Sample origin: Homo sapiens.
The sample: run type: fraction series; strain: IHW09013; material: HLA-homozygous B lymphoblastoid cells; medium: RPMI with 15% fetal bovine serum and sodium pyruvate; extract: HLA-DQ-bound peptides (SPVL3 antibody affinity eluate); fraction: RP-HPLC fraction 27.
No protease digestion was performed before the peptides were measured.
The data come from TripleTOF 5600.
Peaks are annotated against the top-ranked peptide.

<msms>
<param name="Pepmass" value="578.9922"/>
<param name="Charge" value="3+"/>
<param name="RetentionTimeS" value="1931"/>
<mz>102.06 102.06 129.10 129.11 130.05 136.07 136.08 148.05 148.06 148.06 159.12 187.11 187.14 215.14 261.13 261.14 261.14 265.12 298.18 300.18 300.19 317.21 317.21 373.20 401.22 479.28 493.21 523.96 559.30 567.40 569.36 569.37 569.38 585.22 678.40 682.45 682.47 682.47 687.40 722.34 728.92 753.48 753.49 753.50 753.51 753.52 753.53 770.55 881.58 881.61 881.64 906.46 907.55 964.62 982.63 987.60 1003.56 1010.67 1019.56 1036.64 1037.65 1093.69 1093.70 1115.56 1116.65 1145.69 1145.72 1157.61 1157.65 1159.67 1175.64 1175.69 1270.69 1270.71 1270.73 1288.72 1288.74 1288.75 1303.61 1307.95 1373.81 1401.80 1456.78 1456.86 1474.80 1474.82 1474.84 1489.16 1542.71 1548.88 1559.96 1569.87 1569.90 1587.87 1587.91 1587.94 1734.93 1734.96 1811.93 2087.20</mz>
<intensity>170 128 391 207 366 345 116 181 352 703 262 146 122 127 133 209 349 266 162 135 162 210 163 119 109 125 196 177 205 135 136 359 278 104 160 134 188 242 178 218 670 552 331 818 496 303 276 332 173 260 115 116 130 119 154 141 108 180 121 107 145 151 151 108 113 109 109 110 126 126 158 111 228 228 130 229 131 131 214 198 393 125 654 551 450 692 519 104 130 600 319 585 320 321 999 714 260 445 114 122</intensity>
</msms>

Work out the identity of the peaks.
148.06	y1 +E
261.14	y2 +L
1548.88	y13
187.11	b2 +SV
300.19	b3 +L
569.37	b5 +LR
682.47	b6 +L
753.50	b7 +A
881.61	b8 +K
1010.67	b9 +E
1373.81	b12 +YEA
687.40	b12^2+
1474.82	b13 +T
1587.91	b14 +L
130.05	y1-18
678.40	b12-18^2+
1456.78	b13-18
728.92	b13-18^2+
1569.90	b14-18
159.12	a2
1734.96	precursor
102.06	imm E
136.07	imm Y

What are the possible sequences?
1. SVLLRLAKEYEATLE (0.99)

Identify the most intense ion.
The ion at m/z 1587.91 is b14, corresponding to the first 14 residues (SVLLRLAKEYEATL), charge 1+.

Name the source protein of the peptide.
Albumin (ALB, P02769, Bos taurus), residues 367 to 381.

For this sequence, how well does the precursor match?
Expected m/z 578.9927; deviation -0.9 ppm.